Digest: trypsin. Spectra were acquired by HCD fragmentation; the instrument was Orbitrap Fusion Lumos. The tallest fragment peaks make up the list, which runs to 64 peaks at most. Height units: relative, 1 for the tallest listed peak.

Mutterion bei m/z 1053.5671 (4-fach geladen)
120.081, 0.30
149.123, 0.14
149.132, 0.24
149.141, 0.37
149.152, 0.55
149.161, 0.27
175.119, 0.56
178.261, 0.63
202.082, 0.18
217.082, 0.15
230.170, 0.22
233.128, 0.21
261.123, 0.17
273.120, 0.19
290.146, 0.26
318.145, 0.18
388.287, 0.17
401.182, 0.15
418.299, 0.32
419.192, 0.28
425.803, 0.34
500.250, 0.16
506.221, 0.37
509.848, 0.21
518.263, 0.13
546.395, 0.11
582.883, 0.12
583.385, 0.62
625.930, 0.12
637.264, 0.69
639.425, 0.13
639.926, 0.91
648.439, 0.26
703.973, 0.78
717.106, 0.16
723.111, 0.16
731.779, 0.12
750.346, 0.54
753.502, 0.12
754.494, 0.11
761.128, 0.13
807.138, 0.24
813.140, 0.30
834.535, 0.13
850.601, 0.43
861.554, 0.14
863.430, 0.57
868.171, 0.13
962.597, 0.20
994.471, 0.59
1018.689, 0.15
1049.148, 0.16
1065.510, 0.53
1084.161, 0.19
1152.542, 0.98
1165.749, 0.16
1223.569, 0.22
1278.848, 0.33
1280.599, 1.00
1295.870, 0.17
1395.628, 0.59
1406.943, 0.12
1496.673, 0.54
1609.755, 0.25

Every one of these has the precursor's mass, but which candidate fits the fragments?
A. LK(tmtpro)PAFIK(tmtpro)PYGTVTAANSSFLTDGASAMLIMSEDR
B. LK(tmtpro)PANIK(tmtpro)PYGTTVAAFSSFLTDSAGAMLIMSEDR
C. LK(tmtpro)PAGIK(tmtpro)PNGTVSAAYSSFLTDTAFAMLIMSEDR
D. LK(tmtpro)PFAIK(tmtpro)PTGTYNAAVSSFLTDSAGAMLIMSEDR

A, i.e. LK(tmtpro)PAFIK(tmtpro)PYGTVTAANSSFLTDGASAMLIMSEDR. Matched b and y ions: 24 for A, 16 for B, 10 for C and 19 for D.

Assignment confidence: 0.99
Peak identities:
imm. F: 120.081
y1: 175.119
internal NS: 202.082
internal TD: 217.082
internal PY-CO: 233.128
internal PY: 261.123
y2-NH3: 273.120
y2: 290.146
internal PYG: 318.145
y3-H2O: 401.182
y3: 419.192
y4: 506.221
internal PYGTV: 518.263
b2: 546.395
y5: 637.264
b7^2+: 703.973
b15^3+: 723.111
y6: 750.346
b16^3+: 761.128
b5: 861.554
y7: 863.430
b19^3+: 868.171
b12^2+: 962.597
y8: 994.471
y9: 1065.510
b15^2+: 1084.161
y10: 1152.542
y11: 1223.569
y12: 1280.599
y13: 1395.628
b7: 1406.943
y14: 1496.673
y15: 1609.755